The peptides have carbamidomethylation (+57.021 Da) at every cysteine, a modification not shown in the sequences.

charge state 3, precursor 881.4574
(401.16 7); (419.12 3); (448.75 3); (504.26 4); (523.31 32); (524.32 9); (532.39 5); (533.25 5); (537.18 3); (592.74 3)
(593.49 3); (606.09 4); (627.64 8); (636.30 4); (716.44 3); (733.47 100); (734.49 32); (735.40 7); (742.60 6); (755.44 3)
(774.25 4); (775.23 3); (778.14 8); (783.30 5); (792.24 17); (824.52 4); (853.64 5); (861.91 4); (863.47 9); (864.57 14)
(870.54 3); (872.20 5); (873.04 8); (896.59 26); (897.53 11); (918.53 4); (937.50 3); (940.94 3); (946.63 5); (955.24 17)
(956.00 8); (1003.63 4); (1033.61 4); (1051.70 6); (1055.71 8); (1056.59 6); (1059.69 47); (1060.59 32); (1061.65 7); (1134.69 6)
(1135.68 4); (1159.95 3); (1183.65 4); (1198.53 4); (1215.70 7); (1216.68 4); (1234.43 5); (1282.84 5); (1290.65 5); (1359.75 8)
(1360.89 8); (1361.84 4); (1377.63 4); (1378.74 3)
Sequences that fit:
1) FVTALKEEHQVGSGVYYPIPNHR via the M+1 peak, probability 85%
Explained peaks:
* 523.31 = y4
* 524.32 = y4 iso1
* 532.39 = b5
* 716.44 = y6-NH3
* 733.47 = y6
* 734.49 = y6 iso1
* 742.60 = b14²⁺
* 792.24 = b15²⁺
* 864.57 = b16-H2O²⁺
* 896.59 = y7
* 897.53 = y7 iso1
* 918.53 = b8
* 955.24 = b17²⁺
* 1003.63 = b18²⁺
* 1059.69 = y8
* 1060.59 = y8 iso1
* 1183.65 = b10
* 1215.70 = y10
* 1216.68 = y10 iso1
* 1282.84 = b11
* 1359.75 = y12

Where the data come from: The sample was obtained from Cutibacterium granulosum DSM 20700. Proteins were proteolysed with trypsin. MS instrument: Orbitrap Fusion Lumos | fragmentation: CID. The fragment scans are low resolution (about ±0.5 m/z).